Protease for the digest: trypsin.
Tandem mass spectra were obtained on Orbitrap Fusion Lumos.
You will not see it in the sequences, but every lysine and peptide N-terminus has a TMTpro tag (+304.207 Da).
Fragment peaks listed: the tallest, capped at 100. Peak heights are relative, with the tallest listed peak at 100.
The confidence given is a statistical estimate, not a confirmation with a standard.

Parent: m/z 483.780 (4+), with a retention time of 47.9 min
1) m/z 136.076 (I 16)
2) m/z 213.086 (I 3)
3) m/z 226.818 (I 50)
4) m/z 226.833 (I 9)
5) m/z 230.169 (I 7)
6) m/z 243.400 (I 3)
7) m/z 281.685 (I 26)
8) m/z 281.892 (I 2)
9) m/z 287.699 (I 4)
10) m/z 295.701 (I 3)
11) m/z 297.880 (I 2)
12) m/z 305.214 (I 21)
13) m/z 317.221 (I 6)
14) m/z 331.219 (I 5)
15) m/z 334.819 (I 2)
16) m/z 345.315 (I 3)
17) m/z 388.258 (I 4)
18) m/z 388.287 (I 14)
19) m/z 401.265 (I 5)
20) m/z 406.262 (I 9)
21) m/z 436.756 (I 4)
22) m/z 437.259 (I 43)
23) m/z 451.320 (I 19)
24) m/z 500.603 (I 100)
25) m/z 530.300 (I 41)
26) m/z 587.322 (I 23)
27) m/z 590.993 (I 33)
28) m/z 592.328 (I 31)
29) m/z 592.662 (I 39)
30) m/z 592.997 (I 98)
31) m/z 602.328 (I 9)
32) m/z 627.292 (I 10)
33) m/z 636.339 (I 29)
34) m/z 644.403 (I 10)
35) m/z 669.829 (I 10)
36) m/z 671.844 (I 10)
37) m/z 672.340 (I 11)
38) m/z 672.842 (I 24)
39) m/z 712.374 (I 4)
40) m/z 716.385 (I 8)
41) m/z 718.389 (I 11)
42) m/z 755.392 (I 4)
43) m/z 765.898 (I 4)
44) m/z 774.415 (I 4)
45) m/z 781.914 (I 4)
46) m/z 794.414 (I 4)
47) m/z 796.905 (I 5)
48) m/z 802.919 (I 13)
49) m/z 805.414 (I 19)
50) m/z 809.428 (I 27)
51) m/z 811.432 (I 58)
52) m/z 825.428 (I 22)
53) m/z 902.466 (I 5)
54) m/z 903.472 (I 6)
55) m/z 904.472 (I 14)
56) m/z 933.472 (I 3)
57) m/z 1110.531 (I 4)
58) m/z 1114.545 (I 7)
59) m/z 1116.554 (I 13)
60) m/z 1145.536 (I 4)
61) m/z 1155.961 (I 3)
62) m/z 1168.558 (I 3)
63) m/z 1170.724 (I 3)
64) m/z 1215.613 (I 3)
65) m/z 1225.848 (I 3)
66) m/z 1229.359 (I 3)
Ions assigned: 451.320 = y1 +K, 530.300 = y6²⁺, 636.339 = y8²⁺ +PD, 406.262 = b1 +T, 281.685 = b2²⁺ +R, 331.219 = b3²⁺ +V, 437.259 = b5²⁺ +PD, 295.701 = y2-NH3²⁺, 644.403 = b3-NH3, 136.076 = Imm-Y, 305.214 = tag ion
Putative IDs:
1. TRVPDMSAYRK - very high
Monoisotopic mass: 1931.0908 Da
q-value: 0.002
Residues whose order the peaks leave open: P4-D5, M6-R10